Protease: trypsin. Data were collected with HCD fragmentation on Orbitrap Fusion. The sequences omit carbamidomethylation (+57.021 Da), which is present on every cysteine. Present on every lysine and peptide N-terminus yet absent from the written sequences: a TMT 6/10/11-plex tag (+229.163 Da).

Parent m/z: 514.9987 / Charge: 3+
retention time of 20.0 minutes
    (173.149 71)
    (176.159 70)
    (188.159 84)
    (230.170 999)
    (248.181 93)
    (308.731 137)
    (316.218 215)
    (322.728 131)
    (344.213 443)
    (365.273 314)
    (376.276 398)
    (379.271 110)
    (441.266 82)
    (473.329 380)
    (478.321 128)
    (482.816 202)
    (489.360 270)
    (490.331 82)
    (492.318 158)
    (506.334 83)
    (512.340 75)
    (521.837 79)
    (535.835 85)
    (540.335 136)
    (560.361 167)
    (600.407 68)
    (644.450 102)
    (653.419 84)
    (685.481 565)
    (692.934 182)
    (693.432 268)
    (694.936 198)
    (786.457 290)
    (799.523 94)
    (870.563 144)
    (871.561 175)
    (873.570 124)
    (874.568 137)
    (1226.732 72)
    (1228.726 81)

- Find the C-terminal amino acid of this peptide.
  Lysine, symbol K.

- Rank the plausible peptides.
  GKLPESPK, 0.99

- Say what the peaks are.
  376.276 is y1 | 473.329 is y2 | 560.361 is y3 | 786.457 is y5 | 644.450 is b2 | 322.728 is b2^2 | 379.271 is b3^2 | 492.318 is b5^2 | 535.835 is b6^2 | 441.266 is y6-H2O^2 | 230.170 is whole tag